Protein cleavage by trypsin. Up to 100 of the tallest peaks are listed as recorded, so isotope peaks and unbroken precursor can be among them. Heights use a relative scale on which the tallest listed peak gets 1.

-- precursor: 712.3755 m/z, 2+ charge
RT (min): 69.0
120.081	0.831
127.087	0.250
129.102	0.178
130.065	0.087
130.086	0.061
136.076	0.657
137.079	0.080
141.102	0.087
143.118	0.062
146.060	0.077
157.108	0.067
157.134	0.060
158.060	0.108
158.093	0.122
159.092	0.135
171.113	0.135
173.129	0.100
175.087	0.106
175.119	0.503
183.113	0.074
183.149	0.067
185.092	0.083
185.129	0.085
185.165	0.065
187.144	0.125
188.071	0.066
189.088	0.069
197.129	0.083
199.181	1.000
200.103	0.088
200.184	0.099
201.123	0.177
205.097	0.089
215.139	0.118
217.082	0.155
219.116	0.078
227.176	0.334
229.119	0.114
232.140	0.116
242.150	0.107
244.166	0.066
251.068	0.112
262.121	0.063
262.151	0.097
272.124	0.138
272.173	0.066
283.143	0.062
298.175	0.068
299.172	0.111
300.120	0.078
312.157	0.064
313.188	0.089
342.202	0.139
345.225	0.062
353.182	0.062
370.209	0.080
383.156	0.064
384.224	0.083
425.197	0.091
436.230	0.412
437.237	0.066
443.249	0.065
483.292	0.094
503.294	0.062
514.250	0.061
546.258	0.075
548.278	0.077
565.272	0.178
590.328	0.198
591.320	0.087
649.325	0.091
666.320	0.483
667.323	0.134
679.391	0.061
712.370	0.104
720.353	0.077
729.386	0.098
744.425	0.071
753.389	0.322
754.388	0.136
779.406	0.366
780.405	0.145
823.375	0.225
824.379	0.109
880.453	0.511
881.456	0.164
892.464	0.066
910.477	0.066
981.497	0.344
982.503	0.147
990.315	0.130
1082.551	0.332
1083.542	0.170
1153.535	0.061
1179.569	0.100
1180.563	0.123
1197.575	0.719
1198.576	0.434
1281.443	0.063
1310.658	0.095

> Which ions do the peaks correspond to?
120.08 [Imm-F] | 157.11 [y1-H2O] | 158.09 [y1-NH3] | 175.12 [y1] | 187.14 [int. TL-CO] | 189.09 [int. DT-CO] | 197.13 [int. TL-H2O] | 199.18 [a2] | 200.18 [a2 isotope] | 201.12 [int. LD-CO] | 205.10 [int. GF] | 215.14 [int. TL] | 217.08 [int. DT] | 227.18 [b2] | 229.12 [int. LD] | 232.14 [y2] | 262.12 [int. GFG] | 342.20 [b3] | 436.23 [y4] | 437.24 [y4 isotope] | 443.25 [b4] | 565.27 [y5] | 666.32 [y6] | 667.32 [y6 isotope] | 712.37 [p 2+] | 779.41 [y7] | 780.41 [y7 isotope] | 880.45 [y8] | 881.46 [y8 isotope] | 981.50 [y9] | 982.50 [y9 isotope] | 1082.55 [y10] | 1179.57 [y11-H2O] | 1180.56 [y11-H2O isotope] | 1197.58 [y11] | 1198.58 [y11 isotope] | 1310.66 [y12]

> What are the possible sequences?
LLDTTTLTEGFGR (confidence 99%)

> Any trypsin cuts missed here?
Zero missed sites.